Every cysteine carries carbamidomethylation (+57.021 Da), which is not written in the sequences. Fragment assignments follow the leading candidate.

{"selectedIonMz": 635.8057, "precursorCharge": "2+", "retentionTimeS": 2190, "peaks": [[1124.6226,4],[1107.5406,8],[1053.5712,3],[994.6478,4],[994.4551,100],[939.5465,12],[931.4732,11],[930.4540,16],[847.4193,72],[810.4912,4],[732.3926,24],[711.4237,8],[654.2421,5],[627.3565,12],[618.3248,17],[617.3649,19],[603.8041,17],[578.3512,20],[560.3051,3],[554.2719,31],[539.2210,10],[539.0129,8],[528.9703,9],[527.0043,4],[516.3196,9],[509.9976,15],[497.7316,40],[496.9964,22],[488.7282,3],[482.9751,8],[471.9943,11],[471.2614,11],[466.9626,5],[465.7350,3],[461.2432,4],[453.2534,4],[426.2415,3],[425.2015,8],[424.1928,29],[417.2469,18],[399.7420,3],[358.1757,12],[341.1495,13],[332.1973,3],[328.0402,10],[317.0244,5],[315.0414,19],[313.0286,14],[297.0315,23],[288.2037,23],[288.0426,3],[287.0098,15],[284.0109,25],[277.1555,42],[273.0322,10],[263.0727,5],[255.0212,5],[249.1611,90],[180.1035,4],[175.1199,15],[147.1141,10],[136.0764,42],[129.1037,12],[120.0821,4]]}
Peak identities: imm. Y at 136.0764; y1+ at 175.1199; a2+ at 249.1611; internal-M(ox)D at 263.0727; b2+ at 277.1555; y2+ at 288.2037; y3+ at 417.2469; b3+ at 424.1928; y8-CH4SO++ at 465.7350; y8-H2O++ at 488.7282; y8++ at 497.7316; y4+ at 516.3196; b4+ at 539.2210; y9++ at 554.2719; precursor-CH4SO++ at 603.8041; y5+ at 617.3649; b5+ at 654.2421; y6+ at 732.3926; y7+ at 847.4193; y8-CH4SO+ at 930.4540; y8+ at 994.4551; y9+ at 1107.5406
Match: YLM(ox)DDTVEIR
Chance of being right: 0.99
Runners-up: none in contention
Modified residues: oxidation on M3 | Elemental formula: C54H87N13O20S | Monoisotopic mass: 1269.5911 Da | Share of listed intensity explained: 61% | From protein: EF-hand domain-containing protein 1 (EFHC1, Q5JVL4) | Location: 267-276 | Taxon: Homo sapiens | Neutral mass: 1269.597 Da

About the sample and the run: organism=Homo sapiens. Fragmentation type: HCD.